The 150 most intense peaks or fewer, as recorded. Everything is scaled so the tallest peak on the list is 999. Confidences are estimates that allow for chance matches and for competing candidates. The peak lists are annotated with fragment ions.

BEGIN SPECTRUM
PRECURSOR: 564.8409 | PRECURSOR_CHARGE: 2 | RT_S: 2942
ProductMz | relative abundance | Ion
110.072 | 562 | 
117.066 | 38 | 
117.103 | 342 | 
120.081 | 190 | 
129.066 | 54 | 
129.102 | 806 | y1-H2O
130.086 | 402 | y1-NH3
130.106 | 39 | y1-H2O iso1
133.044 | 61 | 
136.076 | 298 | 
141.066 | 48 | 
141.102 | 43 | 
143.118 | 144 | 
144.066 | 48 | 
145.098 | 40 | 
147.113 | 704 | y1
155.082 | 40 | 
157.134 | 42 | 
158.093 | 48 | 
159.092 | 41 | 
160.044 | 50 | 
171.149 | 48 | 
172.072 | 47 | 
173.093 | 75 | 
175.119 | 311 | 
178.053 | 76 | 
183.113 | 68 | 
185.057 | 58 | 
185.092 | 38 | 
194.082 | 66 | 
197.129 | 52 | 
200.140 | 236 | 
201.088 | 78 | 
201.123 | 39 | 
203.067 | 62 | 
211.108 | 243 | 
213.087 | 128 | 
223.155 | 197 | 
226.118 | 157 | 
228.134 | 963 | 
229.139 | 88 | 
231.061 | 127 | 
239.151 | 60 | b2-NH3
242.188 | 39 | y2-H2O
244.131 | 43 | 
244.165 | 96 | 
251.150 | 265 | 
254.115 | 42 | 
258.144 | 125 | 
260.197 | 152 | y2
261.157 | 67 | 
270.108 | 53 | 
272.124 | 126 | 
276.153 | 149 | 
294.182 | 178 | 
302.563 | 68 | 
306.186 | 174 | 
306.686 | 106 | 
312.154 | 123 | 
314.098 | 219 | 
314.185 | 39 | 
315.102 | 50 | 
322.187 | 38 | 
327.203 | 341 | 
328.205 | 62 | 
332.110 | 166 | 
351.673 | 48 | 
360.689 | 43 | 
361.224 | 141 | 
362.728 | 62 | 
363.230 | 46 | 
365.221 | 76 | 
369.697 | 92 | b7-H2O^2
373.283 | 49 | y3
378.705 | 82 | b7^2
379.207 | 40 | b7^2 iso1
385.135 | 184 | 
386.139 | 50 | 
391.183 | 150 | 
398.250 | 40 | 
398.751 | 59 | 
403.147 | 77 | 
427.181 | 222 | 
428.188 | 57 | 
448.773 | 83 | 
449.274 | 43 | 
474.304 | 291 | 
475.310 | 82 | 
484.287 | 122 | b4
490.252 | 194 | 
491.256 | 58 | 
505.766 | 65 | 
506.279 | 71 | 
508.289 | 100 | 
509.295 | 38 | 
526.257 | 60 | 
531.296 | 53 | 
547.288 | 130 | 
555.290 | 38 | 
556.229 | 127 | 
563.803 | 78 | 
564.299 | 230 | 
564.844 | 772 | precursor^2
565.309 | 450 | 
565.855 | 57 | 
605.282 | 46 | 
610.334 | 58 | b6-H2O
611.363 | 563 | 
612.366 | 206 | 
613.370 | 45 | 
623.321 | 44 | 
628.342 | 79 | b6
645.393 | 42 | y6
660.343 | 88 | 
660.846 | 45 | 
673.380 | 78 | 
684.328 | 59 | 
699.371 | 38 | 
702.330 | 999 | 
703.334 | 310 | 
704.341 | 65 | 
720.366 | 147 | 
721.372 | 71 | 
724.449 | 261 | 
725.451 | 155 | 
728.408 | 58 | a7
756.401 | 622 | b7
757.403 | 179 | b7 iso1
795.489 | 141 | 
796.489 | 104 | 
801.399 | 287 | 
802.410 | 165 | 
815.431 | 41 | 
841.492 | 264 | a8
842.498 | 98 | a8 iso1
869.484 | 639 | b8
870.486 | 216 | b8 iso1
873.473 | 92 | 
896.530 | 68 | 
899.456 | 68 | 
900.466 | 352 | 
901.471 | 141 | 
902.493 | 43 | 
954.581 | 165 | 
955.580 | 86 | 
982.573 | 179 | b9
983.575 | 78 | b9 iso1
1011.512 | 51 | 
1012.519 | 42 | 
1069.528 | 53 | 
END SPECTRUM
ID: VRLDGSQLIK (95%)
Theoretical neutral mass: 1127.6663 Da
Precursor mass error: +0.9 ppm
Share of listed intensity explained: 26%
From protein: Nuclear inhibitor of protein phosphatase 1 (GEV33_009855, A0A8J6HEK1)
Protein's organism: Tenebrio molitor
Observed mass: 1127.667 Da

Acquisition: Sample from Tenebrio molitor. The sample: material: ovary; time: 1 days post-eclosion. For digestion, trypsin was used. Setup: Q Exactive HF, HCD.